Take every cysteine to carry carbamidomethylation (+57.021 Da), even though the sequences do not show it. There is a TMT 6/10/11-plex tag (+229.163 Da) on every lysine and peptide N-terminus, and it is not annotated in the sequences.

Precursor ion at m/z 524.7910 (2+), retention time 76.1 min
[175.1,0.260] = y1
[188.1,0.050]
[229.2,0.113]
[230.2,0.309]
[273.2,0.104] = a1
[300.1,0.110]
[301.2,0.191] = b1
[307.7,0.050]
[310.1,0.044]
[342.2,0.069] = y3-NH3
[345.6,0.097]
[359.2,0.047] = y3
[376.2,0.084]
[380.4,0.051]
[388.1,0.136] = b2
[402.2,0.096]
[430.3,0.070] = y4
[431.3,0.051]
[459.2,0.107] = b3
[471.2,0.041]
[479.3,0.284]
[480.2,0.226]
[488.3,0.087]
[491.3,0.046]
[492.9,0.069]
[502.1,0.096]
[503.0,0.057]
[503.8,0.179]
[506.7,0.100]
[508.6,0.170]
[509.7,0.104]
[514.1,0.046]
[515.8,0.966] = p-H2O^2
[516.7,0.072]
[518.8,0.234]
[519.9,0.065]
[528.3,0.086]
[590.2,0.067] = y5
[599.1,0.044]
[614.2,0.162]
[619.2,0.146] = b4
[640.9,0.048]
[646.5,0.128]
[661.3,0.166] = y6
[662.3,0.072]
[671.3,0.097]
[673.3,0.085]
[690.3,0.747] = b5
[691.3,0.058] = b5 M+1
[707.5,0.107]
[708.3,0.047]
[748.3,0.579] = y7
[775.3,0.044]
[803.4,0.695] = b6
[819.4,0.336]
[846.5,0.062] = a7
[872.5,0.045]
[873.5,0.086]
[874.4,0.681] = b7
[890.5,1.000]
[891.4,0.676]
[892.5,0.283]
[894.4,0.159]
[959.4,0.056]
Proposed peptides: {"ASACALAR": "secure"}
Chemical formula: C40[13C]4H78N13[15N]O13S; Theoretical neutral mass: 1047.5698 Da; Protein match: Aminopeptidase-like 1 (Npepl1, A0A8I5Y6D5); Organism: Rattus norvegicus; Precursor neutral mass: 1047.567 Da; Residues the ladder does not order: none

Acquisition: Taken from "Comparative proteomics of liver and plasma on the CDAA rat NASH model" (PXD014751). This one is from Rattus norvegicus. Sample details: strain: Han Wistar (RjHan:WI); time: 12 weeks on diet; diet: CDAA and CSAA animals mixed in one TMT plex. Proteins were proteolysed with trypsin. Instrument: Orbitrap Fusion Lumos (fragmentation by CID). Fragment m/z values are accurate only to about 0.5.